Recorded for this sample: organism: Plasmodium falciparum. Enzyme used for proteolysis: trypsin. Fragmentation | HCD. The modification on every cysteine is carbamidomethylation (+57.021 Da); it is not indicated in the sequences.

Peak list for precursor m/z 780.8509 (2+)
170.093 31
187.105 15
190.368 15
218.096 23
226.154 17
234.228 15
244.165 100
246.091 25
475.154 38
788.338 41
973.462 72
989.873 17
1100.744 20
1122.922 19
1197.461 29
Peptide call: NMDNIGKGDNEEPK (prob. 90%)
Mods: none; Precursor mass error: -0.9 ppm; Intensity explained: 66%; Bonds covered: 5 of 13; Stretches of unproven order: N1-M2, D3-N4, G6-K7, G8-E12, P13-K14
Ions assigned:
170.093 31 ?
187.105 15 ?
190.368 15 ?
218.096 23 a2
226.154 17 y2-H2O
234.228 15 ?
244.165 100 y2
246.091 25 b2
475.154 38 b4
788.338 41 y7
973.462 72 y9
989.873 17 ?
1100.744 20 ?
1122.922 19 ?
1197.461 29 ?